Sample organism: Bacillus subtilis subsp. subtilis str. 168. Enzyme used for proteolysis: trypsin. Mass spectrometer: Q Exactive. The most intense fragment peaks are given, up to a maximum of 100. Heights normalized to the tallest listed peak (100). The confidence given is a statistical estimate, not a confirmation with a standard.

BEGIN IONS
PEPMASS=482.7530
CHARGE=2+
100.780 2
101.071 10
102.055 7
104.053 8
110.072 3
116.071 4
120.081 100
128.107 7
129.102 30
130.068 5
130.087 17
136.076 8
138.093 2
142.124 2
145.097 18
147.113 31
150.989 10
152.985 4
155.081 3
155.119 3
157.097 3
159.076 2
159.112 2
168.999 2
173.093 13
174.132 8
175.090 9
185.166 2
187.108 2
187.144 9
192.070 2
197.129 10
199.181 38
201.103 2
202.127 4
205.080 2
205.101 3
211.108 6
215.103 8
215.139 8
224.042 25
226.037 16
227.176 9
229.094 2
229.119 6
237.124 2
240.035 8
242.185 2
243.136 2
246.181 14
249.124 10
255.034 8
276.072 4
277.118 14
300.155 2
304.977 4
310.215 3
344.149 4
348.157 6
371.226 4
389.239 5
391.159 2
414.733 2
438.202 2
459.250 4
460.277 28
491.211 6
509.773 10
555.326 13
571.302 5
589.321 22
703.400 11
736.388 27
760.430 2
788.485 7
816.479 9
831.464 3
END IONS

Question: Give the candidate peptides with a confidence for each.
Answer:
- EVFEAE(+14.02)VK [0.90]

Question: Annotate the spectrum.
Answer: 102.055: a1; 120.081: immonium F; 129.102: y1-H2O; 130.087: y1-NH3; 147.113: y1; 211.108: b2-H2O; 229.119: b2; 246.181: y2; 348.157: internal FEA; 371.226: y3-H2O; 389.239: y3; 460.277: y4; 491.211: internal FEAE(+14.02); 571.302: y5-H2O; 589.321: y5; 736.388: y6